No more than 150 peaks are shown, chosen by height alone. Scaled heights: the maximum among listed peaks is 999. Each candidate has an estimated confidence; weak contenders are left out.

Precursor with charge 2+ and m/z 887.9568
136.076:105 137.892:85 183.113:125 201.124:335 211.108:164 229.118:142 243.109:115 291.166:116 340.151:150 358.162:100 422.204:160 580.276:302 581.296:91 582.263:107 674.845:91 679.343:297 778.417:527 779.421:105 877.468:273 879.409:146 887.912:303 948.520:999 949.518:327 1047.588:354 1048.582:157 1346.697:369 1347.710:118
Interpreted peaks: y10+ (948.520) | y8+ (778.417) | y14+ (1346.697) | y11+ (1047.588) | a2+ (201.124) | y10+ isotope (949.518) | y6+ (580.276) | y7+ (679.343) | y9+ (877.468) | b2-H2O+ (211.108) | y4+ (422.204) | y11+ isotope (1048.582) | b3-H2O+ (340.151) | b2+ (229.118) | y14+ isotope (1347.710) | y3+ (291.166) | int NQ (243.109) | y8+ isotope (779.421) | b3+ (358.162)
Best hit: EVEAGNQVAVVVSAMSGK
Estimated confidence: 0.99
Molecular formula: C74H127N21O27S
Precursor mass error: +3.3 ppm
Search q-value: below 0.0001
Source protein: Aspartokinase (BruAb1_1850, Q57B20)

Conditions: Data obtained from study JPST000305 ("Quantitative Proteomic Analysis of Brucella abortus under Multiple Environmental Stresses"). Biological source: Brucella abortus. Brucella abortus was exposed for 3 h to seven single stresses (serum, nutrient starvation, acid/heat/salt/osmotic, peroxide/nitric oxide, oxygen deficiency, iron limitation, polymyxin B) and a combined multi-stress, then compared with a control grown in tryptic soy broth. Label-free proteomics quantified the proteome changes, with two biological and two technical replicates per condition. Experimental condition: strain: 104-M; material: cells. Enzymatic digestion was performed using trypsin. Recorded on Q Exactive.